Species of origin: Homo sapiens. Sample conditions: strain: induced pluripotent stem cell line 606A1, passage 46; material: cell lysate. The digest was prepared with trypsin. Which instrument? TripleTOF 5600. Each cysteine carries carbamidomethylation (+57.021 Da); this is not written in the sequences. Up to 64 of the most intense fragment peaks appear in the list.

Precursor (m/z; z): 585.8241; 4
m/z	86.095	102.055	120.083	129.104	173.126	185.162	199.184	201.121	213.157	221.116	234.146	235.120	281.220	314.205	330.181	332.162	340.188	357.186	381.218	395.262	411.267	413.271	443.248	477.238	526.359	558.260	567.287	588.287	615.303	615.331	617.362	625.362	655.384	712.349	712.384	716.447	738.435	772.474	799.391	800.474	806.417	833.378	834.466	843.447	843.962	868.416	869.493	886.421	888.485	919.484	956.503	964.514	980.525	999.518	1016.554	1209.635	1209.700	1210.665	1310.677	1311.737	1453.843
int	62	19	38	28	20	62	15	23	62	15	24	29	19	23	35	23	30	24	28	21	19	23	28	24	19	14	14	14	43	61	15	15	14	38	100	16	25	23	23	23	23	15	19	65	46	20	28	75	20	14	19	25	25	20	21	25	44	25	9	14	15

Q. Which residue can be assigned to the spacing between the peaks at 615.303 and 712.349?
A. The match is proline (P): gap 97.046, residue mass 97.053.

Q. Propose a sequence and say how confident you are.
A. LVLSLEPLEHPLISSPSFFSK (high)

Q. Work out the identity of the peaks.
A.
imm L/I 86.10
imm E 102.06
imm F 120.08
a2+ 185.16
b2+ 213.16
y2+ 234.15
LSL internal 314.21
y3+ 381.22
b4-H2O+ 395.26
b4+ 413.27
LSLE internal 443.25
PLEH internal 477.24
b5+ 526.36
y5+ 615.30
b6+ 655.38
y6+ 712.35
y7+ 799.39
y15++ 843.45
y8-H2O+ 868.42
y8+ 886.42
y17++ 964.51
b18++ 980.53
y9+ 999.52
y11+ 1209.64
b11-H2O+ 1210.67

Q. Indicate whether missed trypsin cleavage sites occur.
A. There are none.